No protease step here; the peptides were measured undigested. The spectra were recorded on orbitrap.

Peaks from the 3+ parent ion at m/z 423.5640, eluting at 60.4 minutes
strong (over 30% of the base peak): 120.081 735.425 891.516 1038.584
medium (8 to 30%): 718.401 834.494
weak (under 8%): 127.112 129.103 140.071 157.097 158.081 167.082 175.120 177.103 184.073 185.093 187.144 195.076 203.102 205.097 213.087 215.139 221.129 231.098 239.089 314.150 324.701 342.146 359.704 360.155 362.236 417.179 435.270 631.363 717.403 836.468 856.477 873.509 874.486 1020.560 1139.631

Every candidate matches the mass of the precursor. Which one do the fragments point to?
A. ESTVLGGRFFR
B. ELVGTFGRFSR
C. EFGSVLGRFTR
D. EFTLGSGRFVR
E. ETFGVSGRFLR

E
b and y ion matches: 2 for A, 2 for B, 2 for C, 3 for D and 9 for E.

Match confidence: high, 99%
Peak identities: 120.081 (imm F), 129.103 (internal-GV-CO), 157.097 (internal-GV), 175.120 (y1), 177.103 (internal-FG-CO), 203.102 (a2), 205.097 (internal-FG), 213.087 (b2-H2O), 231.098 (b2), 324.701 (y5++), 359.704 (y6-NH3++), 360.155 (b3-H2O), 417.179 (b4-H2O), 435.270 (y3), 631.363 (y5-NH3), 718.401 (y6-NH3), 735.425 (y6), 834.494 (y7), 873.509 (y8-H2O), 874.486 (y8-NH3), 891.516 (y8), 1038.584 (y9), 1139.631 (y10)